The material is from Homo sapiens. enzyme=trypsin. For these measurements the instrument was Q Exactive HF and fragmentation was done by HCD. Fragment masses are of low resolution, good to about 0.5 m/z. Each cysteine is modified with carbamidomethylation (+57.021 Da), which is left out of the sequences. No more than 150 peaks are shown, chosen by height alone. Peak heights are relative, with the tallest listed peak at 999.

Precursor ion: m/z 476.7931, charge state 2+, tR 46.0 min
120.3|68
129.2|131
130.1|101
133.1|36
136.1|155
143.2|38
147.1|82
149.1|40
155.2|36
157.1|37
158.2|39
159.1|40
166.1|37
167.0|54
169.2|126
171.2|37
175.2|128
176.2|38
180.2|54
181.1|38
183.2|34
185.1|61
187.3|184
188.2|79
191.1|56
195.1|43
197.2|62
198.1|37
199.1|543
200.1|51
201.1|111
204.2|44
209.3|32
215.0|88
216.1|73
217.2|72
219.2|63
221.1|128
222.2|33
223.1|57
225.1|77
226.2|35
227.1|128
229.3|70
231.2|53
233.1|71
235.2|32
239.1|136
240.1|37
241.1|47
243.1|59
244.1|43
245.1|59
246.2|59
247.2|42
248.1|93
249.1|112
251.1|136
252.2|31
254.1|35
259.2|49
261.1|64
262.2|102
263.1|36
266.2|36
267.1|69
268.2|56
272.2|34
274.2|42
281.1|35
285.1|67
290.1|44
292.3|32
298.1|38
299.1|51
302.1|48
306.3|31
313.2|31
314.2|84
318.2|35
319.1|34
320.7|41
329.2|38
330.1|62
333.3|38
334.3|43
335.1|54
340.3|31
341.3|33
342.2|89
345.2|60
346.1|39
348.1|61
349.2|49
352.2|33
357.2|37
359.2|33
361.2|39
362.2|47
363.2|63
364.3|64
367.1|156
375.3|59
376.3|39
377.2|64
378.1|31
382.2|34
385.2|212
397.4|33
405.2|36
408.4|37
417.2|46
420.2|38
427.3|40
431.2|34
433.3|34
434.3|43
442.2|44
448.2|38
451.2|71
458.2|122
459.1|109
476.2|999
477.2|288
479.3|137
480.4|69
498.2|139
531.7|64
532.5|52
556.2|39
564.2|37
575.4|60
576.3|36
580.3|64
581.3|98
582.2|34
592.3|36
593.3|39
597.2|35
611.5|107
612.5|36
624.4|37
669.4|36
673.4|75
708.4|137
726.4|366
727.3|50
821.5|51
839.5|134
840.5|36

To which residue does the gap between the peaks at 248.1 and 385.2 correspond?
The spacing comes out at 137.1. That corresponds to histidine (H), residue mass 137.1.

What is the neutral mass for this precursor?
Subtract 1.00728 from the m/z and multiply the result by 2: 951.572 Da.

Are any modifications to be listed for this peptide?
Nope.

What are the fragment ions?
mz,ion
147.1,y1
199.1,a2
227.1,b2
248.1,y2
314.2,a3
342.2,b3
367.1,y3-H2O
385.2,y3
498.2,y4
593.3,y5-H2O
611.5,y5
612.5,y5 13C
708.4,y6-H2O
726.4,y6
727.3,y6 13C
839.5,y7
840.5,y7 13C

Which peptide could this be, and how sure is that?
LLDILHTK
P(correct): 0.99

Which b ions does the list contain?
b2 and b3.

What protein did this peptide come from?
Caspase recruitment domain-containing protein 11 (CARD11, Q9BXL7), residues 76 to 83.

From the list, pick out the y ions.
y1, y2, y3, y4, y5, y6 and y7.